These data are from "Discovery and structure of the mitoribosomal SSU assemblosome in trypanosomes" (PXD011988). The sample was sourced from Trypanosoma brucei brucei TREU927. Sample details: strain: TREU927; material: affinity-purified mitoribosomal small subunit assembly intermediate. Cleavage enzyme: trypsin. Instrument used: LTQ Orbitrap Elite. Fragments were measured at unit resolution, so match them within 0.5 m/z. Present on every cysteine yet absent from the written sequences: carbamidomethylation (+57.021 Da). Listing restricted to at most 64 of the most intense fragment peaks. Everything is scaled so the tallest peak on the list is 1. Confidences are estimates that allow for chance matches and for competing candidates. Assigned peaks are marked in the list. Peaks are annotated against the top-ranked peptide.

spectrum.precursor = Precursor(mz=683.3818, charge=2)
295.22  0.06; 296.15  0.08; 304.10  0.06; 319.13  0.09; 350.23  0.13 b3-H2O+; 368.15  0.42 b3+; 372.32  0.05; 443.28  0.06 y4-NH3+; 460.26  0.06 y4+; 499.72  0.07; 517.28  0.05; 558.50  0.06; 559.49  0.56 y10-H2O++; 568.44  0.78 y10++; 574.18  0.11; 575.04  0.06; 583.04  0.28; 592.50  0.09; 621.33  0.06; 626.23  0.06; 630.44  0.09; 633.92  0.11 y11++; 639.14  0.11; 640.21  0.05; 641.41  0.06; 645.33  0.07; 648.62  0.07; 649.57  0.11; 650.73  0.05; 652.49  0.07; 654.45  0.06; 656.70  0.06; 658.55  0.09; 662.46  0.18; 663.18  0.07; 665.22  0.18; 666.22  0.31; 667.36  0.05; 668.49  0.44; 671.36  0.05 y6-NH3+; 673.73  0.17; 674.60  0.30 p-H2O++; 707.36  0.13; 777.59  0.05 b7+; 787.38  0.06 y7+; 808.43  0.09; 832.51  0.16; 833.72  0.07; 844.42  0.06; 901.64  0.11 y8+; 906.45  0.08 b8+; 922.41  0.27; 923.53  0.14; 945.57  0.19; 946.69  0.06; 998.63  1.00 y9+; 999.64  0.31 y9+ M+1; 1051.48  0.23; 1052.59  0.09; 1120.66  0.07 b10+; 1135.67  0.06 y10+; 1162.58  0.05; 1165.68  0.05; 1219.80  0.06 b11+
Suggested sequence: VMHPNVVETIVK
Confidence in the match: 99%
PTMs: none; Molecular formula: C61H104N16O17S; Theoretical neutral mass: 1364.7486 Da; Precursor error: +0.3 ppm; Backbone bonds with an ion: 9 of 11; Measured neutral mass: 1364.749 Da; Order taken from the database: T9-I10